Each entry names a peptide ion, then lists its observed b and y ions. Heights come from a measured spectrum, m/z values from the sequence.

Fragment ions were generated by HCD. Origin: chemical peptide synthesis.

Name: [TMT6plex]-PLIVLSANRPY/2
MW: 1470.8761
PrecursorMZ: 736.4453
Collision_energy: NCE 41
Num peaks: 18
279.13 64 y2
327.22 7 b1
435.24 9 y3
440.31 100 b2
549.28 5 y4
553.39 89 b3
597.38 27 b9++
620.32 8 y5
645.91 2 b10++
652.46 76 b4
707.35 12 y6
765.54 29 b5
820.43 19 y7
852.58 13 b6
919.50 31 y8
1032.58 17 y9
1037.66 8 b8
1145.67 11 y10

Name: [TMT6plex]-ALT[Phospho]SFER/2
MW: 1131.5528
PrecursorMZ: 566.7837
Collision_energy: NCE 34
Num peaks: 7
175.12 100 y1
301.21 26 b1
304.16 10 y2
414.29 20 b2
451.23 6 y3
538.26 52 y4
958.45 4 b6

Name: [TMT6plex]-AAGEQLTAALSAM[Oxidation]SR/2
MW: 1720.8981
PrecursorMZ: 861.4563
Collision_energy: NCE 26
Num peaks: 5
301.21 100 b1
372.24 50 b2
558.31 100 b4
686.37 50 b5
799.45 50 b6

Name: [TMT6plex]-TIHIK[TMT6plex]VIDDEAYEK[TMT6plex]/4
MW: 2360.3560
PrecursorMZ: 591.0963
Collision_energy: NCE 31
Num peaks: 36
291.18 13 b3++
331.22 2 b1
334.69 17 y3++
347.73 5 b4++
351.24 24 b5+++
370.21 1 y4++
376.28 67 y1
384.26 38 b6+++
421.96 11 b7+++
444.30 8 b2
460.30 20 b8+++
498.64 60 b9+++
505.32 100 y2
526.36 14 b5++
541.66 81 b10+++
565.33 67 b11+++
575.89 15 b6++
581.36 12 b3
619.69 2 b12+++
632.43 12 b7++
662.70 3 b13+++
668.38 70 y3
689.94 15 b8++
694.44 2 b4
739.42 20 y4
747.46 33 b9++
811.98 53 b10++
834.47 7 y10++
847.50 75 b11++
868.46 3 y5
891.01 2 y11++
929.03 6 b12++
983.49 4 y6
1098.52 6 y7
1211.60 2 y8
1310.67 1 y9

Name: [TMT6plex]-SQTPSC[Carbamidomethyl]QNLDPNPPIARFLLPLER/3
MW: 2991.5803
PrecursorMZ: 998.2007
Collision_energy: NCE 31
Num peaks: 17
175.12 6 y1
317.20 1 b1
445.26 3 b2
514.30 2 y4
546.31 7 b3
614.38 1 y10++
711.43 4 y12++
816.98 100 y14++
1018.48 1 b7
1132.53 1 b8
1224.15 5 y21++
1240.15 2 b20++
1245.61 1 b9
1274.67 1 y22++
1360.64 35 b10
1409.74 3 b23++
1632.96 1 y14

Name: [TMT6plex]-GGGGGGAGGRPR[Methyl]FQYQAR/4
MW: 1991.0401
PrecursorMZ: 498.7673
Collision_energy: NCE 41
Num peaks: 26
175.12 58 y1
246.16 10 y2
287.19 8 b1
344.21 15 b2
374.21 13 y3
401.23 47 b3
457.24 11 b10++
458.26 69 b4
485.93 8 b14+++
491.76 5 y7++
512.27 6 y14+++
515.28 53 b5
531.28 24 y15+++
537.28 33 y4
540.29 51 y8++
550.29 13 y16+++
569.29 19 y17+++
572.30 100 b6
582.97 15 b16+++
606.65 7 b17+++
643.34 10 b7
665.34 18 y5
700.36 6 b8
757.38 7 b9
796.41 11 y15++
812.40 17 y6

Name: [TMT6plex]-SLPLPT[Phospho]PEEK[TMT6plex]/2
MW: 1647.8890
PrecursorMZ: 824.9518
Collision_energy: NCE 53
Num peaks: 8
317.20 100 b1
376.28 17 y1
430.29 33 b2
505.32 10 y2
527.34 4 b3
634.36 4 y3
640.42 2 b4
731.41 8 y4

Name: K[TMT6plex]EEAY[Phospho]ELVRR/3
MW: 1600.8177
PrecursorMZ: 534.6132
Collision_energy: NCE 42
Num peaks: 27
166.11 16 y2++
175.12 100 y1
215.65 19 y3++
244.16 7 b2++
272.19 34 y4++
308.68 3 b3++
331.22 9 y2
336.71 16 y5++
344.20 2 b4++
430.29 8 y3
458.23 7 y6++
465.71 2 b5++
487.31 86 b2
493.74 19 y7++
543.37 8 y4
558.27 7 y8++
616.35 58 b3
622.79 2 y9++
672.42 7 y5
687.39 33 b4
714.36 10 b9++
915.44 4 y6
930.42 6 b5
986.48 4 y7
1059.46 9 b6
1115.52 4 y8
1172.54 3 b7

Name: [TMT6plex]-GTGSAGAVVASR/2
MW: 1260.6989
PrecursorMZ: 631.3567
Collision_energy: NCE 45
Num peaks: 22
175.12 55 y1
262.15 9 y2
287.19 15 b1
333.19 11 y3
388.24 7 b2
432.26 8 y4
445.26 5 b3
531.32 5 y5
532.29 14 b4
602.36 2 y6
603.33 9 b5
659.38 11 y7
660.35 61 b6
730.42 10 y8
731.39 100 b7
817.45 3 y9
830.46 43 b8
874.47 11 y10
929.53 7 b9
975.52 4 y11
1000.56 2 b10
1087.59 8 b11

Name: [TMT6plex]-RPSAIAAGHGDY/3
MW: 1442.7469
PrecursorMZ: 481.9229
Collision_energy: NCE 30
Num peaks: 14
182.08 17 y1
297.11 5 y2
354.13 3 y3
377.74 3 b5++
413.26 5 b6++
448.78 10 b7++
477.29 100 b8++
491.19 3 y4
545.82 15 b9++
574.33 3 b10++
619.25 2 y6
631.84 5 b11++
690.28 2 y7
953.57 5 b8

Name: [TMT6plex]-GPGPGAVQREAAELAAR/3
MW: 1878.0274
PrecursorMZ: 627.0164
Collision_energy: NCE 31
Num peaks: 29
175.12 61 y1
246.16 4 y2
287.19 25 b1
317.19 6 y3
384.24 2 b2
430.28 36 y4
441.27 10 b3
493.77 4 y9++
525.31 21 b9++
557.80 3 y10++
559.32 8 y5
589.83 15 b10++
595.34 21 b5
607.34 9 y11++
625.35 8 b11++
630.36 12 y6
660.86 14 b12++
666.38 38 b6
701.39 22 y7
719.89 8 y14++
725.39 100 b13++
748.40 5 y15++
765.45 23 b7
781.93 43 b14++
796.93 44 y16++
817.45 72 b15++
830.44 26 y8
852.97 68 b16++
893.50 7 b8

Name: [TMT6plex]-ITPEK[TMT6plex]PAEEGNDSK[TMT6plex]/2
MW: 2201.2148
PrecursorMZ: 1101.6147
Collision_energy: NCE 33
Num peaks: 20
343.25 49 b1
376.28 13 y1
444.30 59 b2
463.31 100 y2
578.33 8 y3
662.90 4 b8++
670.40 19 b4
749.40 20 y5
766.92 24 y10++
870.46 15 b12++
878.44 16 y6
879.97 69 y12++
930.49 52 y13++
1027.66 40 b5
1175.57 56 y9
1324.79 6 b8
1453.83 10 b9
1532.83 9 y10
1739.92 10 b12
1758.93 14 y12